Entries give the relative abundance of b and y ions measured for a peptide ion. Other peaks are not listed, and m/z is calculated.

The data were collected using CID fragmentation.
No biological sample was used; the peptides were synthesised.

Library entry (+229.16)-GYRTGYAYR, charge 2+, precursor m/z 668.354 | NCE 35
287.192 <7> (b1)
338.182 <6> (y2)
354.206 <1> (b4^2)
365.680 <3> (y6^2)
409.219 <4> (y3)
443.730 <3> (y7^2)
450.255 <12> (b2)
464.248 <7> (b6^2)
499.766 <15> (b7^2)
525.262 <6> (y8^2)
572.283 <11> (y4)
581.298 <57> (b8^2)
606.356 <26> (b3)
629.304 <57> (y5)
707.404 <4> (b4)
730.352 <40> (y6)
764.425 <4> (b5)
886.453 <3> (y7)
927.489 <7> (b6)
998.526 <17> (b7)
1049.516 <1> (y8)
1161.589 <100> (b8)

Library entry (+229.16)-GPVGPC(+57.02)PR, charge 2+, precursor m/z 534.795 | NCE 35
175.119 <12> (y1)
272.172 <16> (y2)
287.192 <29> (b1)
343.176 <2> (y6^2)
384.244 <5> (b2)
391.703 <3> (y7^2)
432.202 <3> (y3)
483.313 <58> (b3)
529.255 <13> (y4)
540.334 <33> (b4)
586.277 <32> (y5)
637.387 <5> (b5)
685.345 <6> (y6)
782.398 <54> (y7)
797.418 <100> (b6)
894.471 <10> (b7)

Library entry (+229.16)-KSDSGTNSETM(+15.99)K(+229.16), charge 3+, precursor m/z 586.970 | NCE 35
262.159 <3> (y2^2)
312.683 <22> (y3^2)
376.276 <44> (y1)
377.204 <11> (y4^2)
403.216 <8> (b6^2)
420.720 <14> (y5^2)
445.297 <6> (b2)
460.238 <17> (b7^2)
477.742 <14> (y6^2)
503.754 <25> (b8^2)
523.311 <44> (y2)
528.266 <14> (y7^2)
556.776 <22> (y8^2)
560.324 <39> (b3)
568.275 <100> (b9^2)
600.292 <3> (y9^2)
618.799 <28> (b10^2)
624.359 <61> (y3)
647.356 <6> (b4)
657.806 <6> (y10^2)
692.317 <22> (b11^2)
701.322 <6> (y11^2)
704.378 <11> (b5)
753.401 <17> (y4)
805.425 <17> (b6)
840.433 <11> (y5)
919.468 <17> (b7)
954.476 <3> (y6)
1006.500 <6> (b8)
1135.543 <8> (b9)

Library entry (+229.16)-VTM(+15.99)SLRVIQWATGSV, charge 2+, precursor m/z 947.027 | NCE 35
620.304 <14> (y6)
637.379 <29> (b9^2)
730.418 <43> (b10^2)
765.937 <100> (b11^2)
816.461 <86> (b12^2)
844.971 <57> (b13^2)
888.487 <86> (b14^2)
1145.691 <29> (b8)
1273.750 <29> (b9)
1564.815 <14> (y14)

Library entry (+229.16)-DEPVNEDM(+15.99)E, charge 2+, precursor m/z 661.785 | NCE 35
295.096 <9> (y2)
345.197 <5> (b1)
410.123 <25> (y3)
474.240 <35> (b2)
539.165 <9> (y4)
571.292 <5> (b3)
670.361 <100> (b4)
784.404 <30> (b5)
849.329 <24> (y7)
913.446 <55> (b6)
978.372 <2> (y8)
1028.473 <22> (b7)
1175.509 <3> (b8)